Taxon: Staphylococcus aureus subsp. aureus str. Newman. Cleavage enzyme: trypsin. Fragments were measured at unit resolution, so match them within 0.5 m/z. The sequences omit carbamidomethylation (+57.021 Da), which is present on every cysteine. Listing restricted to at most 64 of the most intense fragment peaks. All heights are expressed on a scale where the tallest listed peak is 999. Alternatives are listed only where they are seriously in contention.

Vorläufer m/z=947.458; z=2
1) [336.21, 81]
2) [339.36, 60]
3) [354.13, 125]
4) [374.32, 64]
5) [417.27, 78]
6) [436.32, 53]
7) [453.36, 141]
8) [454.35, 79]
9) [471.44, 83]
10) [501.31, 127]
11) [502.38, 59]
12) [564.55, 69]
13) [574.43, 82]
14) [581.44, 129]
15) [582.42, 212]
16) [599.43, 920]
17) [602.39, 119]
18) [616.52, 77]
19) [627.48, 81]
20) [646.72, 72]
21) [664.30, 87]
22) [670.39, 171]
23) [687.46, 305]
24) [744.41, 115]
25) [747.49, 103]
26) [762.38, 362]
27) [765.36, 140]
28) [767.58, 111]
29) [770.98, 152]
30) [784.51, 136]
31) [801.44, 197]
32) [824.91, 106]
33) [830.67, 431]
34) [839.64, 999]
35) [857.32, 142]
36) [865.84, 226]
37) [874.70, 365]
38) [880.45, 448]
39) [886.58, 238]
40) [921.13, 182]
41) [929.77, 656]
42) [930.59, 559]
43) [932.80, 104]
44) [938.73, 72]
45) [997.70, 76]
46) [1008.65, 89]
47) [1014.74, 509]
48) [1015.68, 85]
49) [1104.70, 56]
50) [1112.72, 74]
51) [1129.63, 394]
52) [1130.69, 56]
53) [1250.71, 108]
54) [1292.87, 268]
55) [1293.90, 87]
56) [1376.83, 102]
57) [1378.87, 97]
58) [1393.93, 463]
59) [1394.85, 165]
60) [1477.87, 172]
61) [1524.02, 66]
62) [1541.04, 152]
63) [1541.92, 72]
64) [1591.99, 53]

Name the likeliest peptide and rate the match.
SEHFTYDKNQQVNGVK
Estimated confidence: 99%
Other contenders: -

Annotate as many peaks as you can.
- 417.27: y4
- 886.58: y8
- 1014.74: y9
- 1129.63: y10
- 1292.87: y11
- 1393.93: y12
- 1541.04: y13
- 770.98: y13^2+
- 839.64: y14^2+
- 354.13: b3
- 501.31: b4
- 602.39: b5
- 765.36: b6
- 880.45: b7
- 1008.65: b8
- 1250.71: b10
- 1378.87: b11
- 1477.87: b12
- 1591.99: b13
- 874.70: b15^2+
- 627.48: y6-17
- 997.70: y9-17
- 1112.72: y10-17
- 1376.83: y12-17
- 1524.02: y13-17
- 830.67: y14-18^2+
- 336.21: b3-18
- 747.49: b6-18
- 1104.70: b9-18
- 574.43: a5
- 938.73: precursor-18^2+
- 1015.68: y9 isotope
- 1130.69: y10 isotope
- 1293.90: y11 isotope
- 1394.85: y12 isotope
- 1541.92: y13 isotope

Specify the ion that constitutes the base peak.
Peak m/z 839.64 -> y14^2+: the last 14 residues (HFTYDKNQQVNGVK), charge 2+.

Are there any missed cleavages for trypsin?
1, after K8.

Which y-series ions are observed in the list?
y4, y8, y9, y10, y11, y12, y13 and y14.